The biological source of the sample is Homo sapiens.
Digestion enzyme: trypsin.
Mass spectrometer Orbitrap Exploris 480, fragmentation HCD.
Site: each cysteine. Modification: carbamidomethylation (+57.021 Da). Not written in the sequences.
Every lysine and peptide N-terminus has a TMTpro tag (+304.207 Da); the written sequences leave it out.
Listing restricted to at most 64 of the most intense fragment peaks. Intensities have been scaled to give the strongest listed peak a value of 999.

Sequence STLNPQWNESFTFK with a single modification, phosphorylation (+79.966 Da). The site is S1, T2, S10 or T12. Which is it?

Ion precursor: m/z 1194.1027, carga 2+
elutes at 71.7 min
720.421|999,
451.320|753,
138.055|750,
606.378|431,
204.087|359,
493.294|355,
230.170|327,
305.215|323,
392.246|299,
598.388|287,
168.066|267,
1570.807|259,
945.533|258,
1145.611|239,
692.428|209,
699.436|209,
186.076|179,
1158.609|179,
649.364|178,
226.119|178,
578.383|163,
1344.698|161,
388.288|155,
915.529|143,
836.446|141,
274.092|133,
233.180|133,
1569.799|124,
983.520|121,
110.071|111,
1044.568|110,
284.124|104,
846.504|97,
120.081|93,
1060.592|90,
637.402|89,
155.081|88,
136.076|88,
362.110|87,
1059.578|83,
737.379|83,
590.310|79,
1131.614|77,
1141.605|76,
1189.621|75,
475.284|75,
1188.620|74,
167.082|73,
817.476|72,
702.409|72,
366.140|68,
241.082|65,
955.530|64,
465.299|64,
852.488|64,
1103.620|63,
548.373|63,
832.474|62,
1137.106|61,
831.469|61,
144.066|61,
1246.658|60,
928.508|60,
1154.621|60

Fits S10, not T12: y3 at 699.436 and y4 at 846.504. Agreement with b2 at 493.294, b3 at 606.378 and b4 at 720.421 is found for S10 but not for T2. Ion(s) b2 at 493.294, b3 at 606.378 and b4 at 720.421: match for S10, no match for S1. S10 is the site: STLNPQWNES(ph)FTFK.

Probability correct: 99%
Interpreted peaks:
imm(F): 120.081
internal PQ: 226.119
whole tag: 305.215
b1: 392.246
y1: 451.320
a2: 465.299
b2-H2O: 475.284
b2: 493.294
a3: 578.383
y2: 598.388
b3: 606.378
a4: 692.428
y3: 699.436
b4-H2O: 702.409
b4: 720.421
b5: 817.476
y4: 846.504
y5-H3PO4: 915.529
b6-NH3: 928.508
b6: 945.533
y6-H3PO4: 1044.568
a7: 1103.620
b7: 1131.614
y7-H3PO4: 1158.609
y8-H3PO4: 1344.698
y10-H3PO4: 1569.799